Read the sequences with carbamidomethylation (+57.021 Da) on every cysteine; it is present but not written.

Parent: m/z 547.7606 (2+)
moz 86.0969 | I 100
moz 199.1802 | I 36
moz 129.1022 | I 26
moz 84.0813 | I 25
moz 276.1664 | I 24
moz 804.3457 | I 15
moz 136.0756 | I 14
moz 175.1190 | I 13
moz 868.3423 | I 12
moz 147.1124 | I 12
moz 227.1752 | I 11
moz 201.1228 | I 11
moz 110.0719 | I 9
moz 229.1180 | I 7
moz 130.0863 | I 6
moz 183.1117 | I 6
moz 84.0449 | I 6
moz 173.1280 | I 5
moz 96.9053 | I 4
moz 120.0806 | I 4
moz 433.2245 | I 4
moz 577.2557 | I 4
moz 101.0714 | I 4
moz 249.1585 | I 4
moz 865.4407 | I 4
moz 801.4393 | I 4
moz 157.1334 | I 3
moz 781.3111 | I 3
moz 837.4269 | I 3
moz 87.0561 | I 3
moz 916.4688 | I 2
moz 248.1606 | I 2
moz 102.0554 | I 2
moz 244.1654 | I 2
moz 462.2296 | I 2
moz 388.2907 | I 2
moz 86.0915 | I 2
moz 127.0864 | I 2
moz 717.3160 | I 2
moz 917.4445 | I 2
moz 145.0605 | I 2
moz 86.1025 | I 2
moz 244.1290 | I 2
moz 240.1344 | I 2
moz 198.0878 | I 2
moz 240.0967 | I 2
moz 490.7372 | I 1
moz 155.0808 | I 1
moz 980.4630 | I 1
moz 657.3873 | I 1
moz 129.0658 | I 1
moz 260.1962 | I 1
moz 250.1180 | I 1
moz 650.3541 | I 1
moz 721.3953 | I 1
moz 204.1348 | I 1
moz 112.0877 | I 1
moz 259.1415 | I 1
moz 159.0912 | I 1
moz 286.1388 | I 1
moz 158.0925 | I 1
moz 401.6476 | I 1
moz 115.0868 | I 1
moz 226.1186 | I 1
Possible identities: {"ILSGM(+15.99)DADTR": "firm"}
Mods: oxidation on M5; Calculated mass: 1093.5074 Da; Matched intensity: 58%; Cleavages seen: 6 of 9; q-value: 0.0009; Specificity: one end was not made by the enzyme
Peak annotations:
moz 86.0969 | I 100 | id L/I immonium
moz 199.1802 | I 36 | id a2
moz 129.1022 | I 26 | id ?
moz 84.0813 | I 25 | id ?
moz 276.1664 | I 24 | id y2
moz 804.3457 | I 15 | id y8-CH4SO
moz 136.0756 | I 14 | id ?
moz 175.1190 | I 13 | id y1
moz 868.3423 | I 12 | id y8
moz 147.1124 | I 12 | id ?
moz 227.1752 | I 11 | id b2
moz 201.1228 | I 11 | id int LS
moz 110.0719 | I 9 | id ?
moz 229.1180 | I 7 | id ?
moz 130.0863 | I 6 | id ?
moz 183.1117 | I 6 | id int LS-H2O
moz 84.0449 | I 6 | id ?
moz 173.1280 | I 5 | id int LS-CO
moz 96.9053 | I 4 | id ?
moz 120.0806 | I 4 | id ?
moz 433.2245 | I 4 | id ?
moz 577.2557 | I 4 | id y5
moz 101.0714 | I 4 | id ?
moz 249.1585 | I 4 | id ?
moz 865.4407 | I 4 | id ?
moz 801.4393 | I 4 | id ?
moz 157.1334 | I 3 | id ?
moz 781.3111 | I 3 | id y7
moz 837.4269 | I 3 | id ?
moz 87.0561 | I 3 | id ?
moz 916.4688 | I 2 | id ?
moz 248.1606 | I 2 | id ?
moz 102.0554 | I 2 | id ?
moz 244.1654 | I 2 | id ?
moz 462.2296 | I 2 | id y4
moz 388.2907 | I 2 | id ?
moz 86.0915 | I 2 | id ?
moz 127.0864 | I 2 | id ?
moz 717.3160 | I 2 | id y7-CH4SO
moz 917.4445 | I 2 | id ?
moz 145.0605 | I 2 | id int SG
moz 86.1025 | I 2 | id ?
moz 244.1290 | I 2 | id ?
moz 240.1344 | I 2 | id ?
moz 198.0878 | I 2 | id ?
moz 240.0967 | I 2 | id ?
moz 490.7372 | I 1 | id ?
moz 155.0808 | I 1 | id ?
moz 980.4630 | I 1 | id ?
moz 657.3873 | I 1 | id ?
moz 129.0658 | I 1 | id ?
moz 260.1962 | I 1 | id ?
moz 250.1180 | I 1 | id ?
moz 650.3541 | I 1 | id ?
moz 721.3953 | I 1 | id ?
moz 204.1348 | I 1 | id ?
moz 112.0877 | I 1 | id R-NH3 immonium
moz 259.1415 | I 1 | id y2-NH3
moz 159.0912 | I 1 | id ?
moz 286.1388 | I 1 | id ?
moz 158.0925 | I 1 | id y1-NH3
moz 401.6476 | I 1 | id ?
moz 115.0868 | I 1 | id ?
moz 226.1186 | I 1 | id ?

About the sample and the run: The sample: organism: cyanobacterial consortium (Candidatus Phormidium alkaliphilum with heterotrophic bacteria); material: cell pellet; treatment: 13C-bicarbonate (2% 13C); setting: stirred photobioreactor, 16:8 h light:dark. The protease used was trypsin. Spectra from Q Exactive, fragmentation method HCD.